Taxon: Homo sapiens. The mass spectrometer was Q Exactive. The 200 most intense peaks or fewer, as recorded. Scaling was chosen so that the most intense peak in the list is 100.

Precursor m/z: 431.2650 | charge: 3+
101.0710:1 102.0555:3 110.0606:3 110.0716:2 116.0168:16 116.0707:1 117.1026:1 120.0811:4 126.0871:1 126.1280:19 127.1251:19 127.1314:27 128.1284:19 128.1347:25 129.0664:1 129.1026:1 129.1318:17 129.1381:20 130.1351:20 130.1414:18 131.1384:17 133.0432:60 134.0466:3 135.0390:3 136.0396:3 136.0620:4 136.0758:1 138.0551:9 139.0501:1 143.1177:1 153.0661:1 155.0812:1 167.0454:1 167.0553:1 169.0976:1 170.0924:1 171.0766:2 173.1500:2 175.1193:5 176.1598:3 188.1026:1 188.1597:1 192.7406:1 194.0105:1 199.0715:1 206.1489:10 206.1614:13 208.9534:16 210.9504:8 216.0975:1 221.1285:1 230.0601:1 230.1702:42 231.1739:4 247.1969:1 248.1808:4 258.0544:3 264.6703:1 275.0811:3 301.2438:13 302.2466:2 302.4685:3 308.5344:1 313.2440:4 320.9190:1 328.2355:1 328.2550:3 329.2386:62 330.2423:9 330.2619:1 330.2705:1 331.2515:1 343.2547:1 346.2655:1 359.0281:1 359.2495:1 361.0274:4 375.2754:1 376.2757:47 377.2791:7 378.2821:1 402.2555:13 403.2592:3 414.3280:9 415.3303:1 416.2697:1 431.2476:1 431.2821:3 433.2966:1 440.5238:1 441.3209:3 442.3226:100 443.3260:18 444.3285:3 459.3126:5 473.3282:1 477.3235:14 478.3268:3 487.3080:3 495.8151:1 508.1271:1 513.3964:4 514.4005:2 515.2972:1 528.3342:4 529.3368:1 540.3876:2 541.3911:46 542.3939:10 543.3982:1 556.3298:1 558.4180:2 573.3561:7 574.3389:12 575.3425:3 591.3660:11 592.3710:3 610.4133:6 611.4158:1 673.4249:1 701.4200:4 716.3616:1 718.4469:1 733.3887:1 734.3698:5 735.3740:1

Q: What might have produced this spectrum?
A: [+229.1629]-VIVC[+57.0215]NTK[+229.1629]
Confidence in the match: very strong, 99%

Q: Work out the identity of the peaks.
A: 126.13 tag reporter, 127.13 tag reporter, 127.13 tag reporter, 128.13 tag reporter, 128.13 tag reporter, 129.13 tag reporter, 129.14 tag reporter, 130.14 tag reporter, 130.14 tag reporter, 131.14 tag reporter, 133.04 C(cam) immonium, 134.05 C(cam) immonium 13C, 188.10 int. NT-CO, 216.10 int. NT, 230.17 cleaved tag, 231.17 cleaved tag 13C, 275.08 int. C[+57.0215]N, 301.24 a1, 302.25 a1 13C, 329.24 b1, 330.24 b1 13C, 331.25 b1 13C2, 359.25 y1-NH3, 376.28 y1, 377.28 y1 13C, 378.28 y1 13C2, 414.33 a2, 415.33 a2 13C, 442.32 b2, 443.33 b2 13C, 444.33 b2 13C2, 459.31 y2-H2O, 477.32 y2, 478.33 y2 13C, 513.40 a3, 514.40 a3 13C, 541.39 b3, 542.39 b3 13C, 543.40 b3 13C2, 573.36 y3-H2O, 574.34 y3-NH3, 575.34 y3-NH3 13C, 591.37 y3, 592.37 y3 13C, 673.42 a4, 701.42 b4, 733.39 y4-H2O, 734.37 y4-NH3, 735.37 y4-NH3 13C

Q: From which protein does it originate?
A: Galectin-3 (LGALS3, P17931), residues 170 to 176.

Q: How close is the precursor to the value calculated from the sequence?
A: -0.3 ppm, based on a calculated m/z of 431.2651.

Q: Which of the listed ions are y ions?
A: y1, y2 and y3.

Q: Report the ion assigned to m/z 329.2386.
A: Peak m/z 329.2386 -> b1: the first residue (V), charge 1+.